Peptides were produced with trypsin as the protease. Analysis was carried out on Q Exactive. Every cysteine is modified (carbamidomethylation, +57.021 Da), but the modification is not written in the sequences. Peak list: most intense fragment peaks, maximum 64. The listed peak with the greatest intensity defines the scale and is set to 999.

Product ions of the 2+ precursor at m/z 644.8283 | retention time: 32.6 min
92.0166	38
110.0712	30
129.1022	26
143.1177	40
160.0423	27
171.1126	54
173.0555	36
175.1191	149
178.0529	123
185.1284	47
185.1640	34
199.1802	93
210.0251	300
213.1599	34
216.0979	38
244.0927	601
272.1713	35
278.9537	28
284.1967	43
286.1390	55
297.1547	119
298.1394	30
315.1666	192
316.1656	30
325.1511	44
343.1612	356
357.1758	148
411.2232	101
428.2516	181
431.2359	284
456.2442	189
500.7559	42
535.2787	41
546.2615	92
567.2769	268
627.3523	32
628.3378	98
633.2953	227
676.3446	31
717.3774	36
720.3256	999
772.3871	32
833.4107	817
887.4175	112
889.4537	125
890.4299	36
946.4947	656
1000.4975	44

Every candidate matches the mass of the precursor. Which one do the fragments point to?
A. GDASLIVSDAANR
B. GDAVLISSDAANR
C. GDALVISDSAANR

Answer: B
b and y ions matched to peaks: 7 for A, 12 for B and 10 for C.

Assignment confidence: 0.99
Matched peaks: int AV-CO 143.1177 | int AV 171.1126 | b_2+ 173.0555 | y_1+ 175.1191 | int VL-CO 185.1640 | int VL 213.1599 | a_3+ 216.0979 | b_3+ 244.0927 | int AVL 284.1967 | int DAV 286.1390 | a_4+ 315.1666 | b_4-H2O+ 325.1511 | b_4+ 343.1612 | a_5+ 428.2516 | y_4+ 431.2359 | b_5+ 456.2442 | y_5+ 546.2615 | y_6+ 633.2953 | y_7+ 720.3256 | y_8+ 833.4107 | y_9+ 946.4947 | b_11+ 1000.4975